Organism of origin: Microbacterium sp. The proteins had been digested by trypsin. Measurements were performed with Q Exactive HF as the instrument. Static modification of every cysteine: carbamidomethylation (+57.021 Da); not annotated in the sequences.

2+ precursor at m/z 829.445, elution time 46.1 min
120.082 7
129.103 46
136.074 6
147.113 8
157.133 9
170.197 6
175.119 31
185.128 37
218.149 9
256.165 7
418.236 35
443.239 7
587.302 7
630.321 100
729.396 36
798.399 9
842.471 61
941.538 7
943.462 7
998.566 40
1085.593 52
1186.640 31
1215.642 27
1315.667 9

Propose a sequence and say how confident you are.
#1 LAASETSGVLVPDTAAR: near certain

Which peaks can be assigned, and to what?
y1 175.12
y4 418.24
y6 630.32
y7 729.40
y8 842.47
y9 941.54
y10 998.57
y11 1085.59
y12 1186.64
y13 1315.67
b2 185.13
b3 256.17
b9-H2O 798.40
a2 157.13